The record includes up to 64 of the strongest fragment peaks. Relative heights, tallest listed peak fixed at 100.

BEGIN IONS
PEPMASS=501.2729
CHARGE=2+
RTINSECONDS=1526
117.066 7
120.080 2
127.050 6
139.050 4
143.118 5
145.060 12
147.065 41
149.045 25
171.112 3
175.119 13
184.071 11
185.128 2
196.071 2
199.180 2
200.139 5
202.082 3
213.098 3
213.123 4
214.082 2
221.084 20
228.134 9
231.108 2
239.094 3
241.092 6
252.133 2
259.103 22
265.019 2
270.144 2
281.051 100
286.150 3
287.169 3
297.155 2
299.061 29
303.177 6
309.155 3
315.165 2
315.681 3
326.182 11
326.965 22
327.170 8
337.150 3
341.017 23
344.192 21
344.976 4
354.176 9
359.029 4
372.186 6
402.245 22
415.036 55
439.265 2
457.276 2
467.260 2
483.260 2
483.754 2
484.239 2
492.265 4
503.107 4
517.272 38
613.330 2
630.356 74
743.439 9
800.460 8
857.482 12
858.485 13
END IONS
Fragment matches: 117.066 a2, 127.050 b2-18, 145.060 b2, 175.119 y1, 184.071 b3-18, 202.082 b3, 228.134 internal-GGI, 231.108 a4, 241.092 b4-18, 259.103 b4, 286.150 y2-17, 303.177 y2, 315.165 internal-SGGI, 315.681 y5^2, 344.192 a5, 354.176 b5-18, 372.186 b5, 402.245 y3, 467.260 b6-18, 492.265 p-18^2, 517.272 y4, 613.330 y5-17, 630.356 y5, 743.439 y6, 800.460 y7, 857.482 y8
Putative peptide: GSGGILDVQR
Est. probability: 99%
Mods: none | Calculated mass: 1000.5302 Da | Precursor mass error: +1.1 ppm | Source protein: Protein-methionine-sulfoxide reductase catalytic subunit MsrP (msrP, Q8XB74) | Location: 299-308 | Species: Escherichia coli | Neutral mass: 1000.531 Da | Termini: one end was not made by the enzyme

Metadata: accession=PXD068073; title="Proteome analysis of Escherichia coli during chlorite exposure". The sample is from Escherichia coli. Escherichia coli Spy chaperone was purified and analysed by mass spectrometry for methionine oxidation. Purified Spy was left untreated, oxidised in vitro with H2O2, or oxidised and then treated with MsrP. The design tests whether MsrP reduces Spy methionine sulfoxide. The enzyme used for digestion was trypsin. MS used: Orbitrap Astral.